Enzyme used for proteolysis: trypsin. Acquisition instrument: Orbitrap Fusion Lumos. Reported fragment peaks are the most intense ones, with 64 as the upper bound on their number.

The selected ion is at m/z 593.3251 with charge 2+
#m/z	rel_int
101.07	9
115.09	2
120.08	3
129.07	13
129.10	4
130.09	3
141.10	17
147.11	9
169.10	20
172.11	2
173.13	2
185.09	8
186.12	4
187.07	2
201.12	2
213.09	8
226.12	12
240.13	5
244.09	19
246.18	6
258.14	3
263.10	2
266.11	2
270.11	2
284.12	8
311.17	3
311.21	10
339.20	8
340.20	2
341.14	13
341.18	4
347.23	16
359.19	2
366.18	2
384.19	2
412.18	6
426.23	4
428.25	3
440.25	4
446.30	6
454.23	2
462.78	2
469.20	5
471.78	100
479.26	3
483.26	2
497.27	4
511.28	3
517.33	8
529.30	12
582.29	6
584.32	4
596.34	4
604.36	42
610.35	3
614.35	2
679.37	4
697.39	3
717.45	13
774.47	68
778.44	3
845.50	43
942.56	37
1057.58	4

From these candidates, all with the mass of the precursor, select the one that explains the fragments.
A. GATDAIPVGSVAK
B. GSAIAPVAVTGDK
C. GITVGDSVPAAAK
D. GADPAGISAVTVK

GADPAGISAVTVK, candidate D.

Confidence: confident
What each peak is: 471.78 (y10++) | 774.47 (y8+) | 845.50 (y9+) | 604.36 (y6+) | 942.56 (y10+) | 169.10 (int PA) | 244.09 (b3+) | 141.10 (int PA-CO) | 347.23 (y3+) | 717.45 (y7+) | 129.07 (b2+) | 341.14 (b4+) | 226.12 (int PAG) | 529.30 (y11++) | 101.07 (a2+) | 147.11 (y1+) | 284.12 (int ADP) | 339.20 (int PAGI) | 185.09 (int DP-CO) | 213.09 (int DP) | 517.33 (y5+) | 412.18 (b5+) | 246.18 (y2+) | 582.29 (b7+) | 446.30 (y4+) | 240.13 (int GIS-H2O) | 469.20 (b6+) | 584.32 (precursor-H2O++) | 129.10 (y1-H2O+) | 1057.58 (y11+) | 426.23 (int PAGIS) | 497.27 (int PAGISA) | 258.14 (int GIS) | 130.09 (y1-NH3+) | 187.07 (int AD) | 173.13 (int IS-CO) | 384.19 (a5+) | 359.19 (int SAVT) | 201.12 (int IS) | 462.78 (y10-H2O++)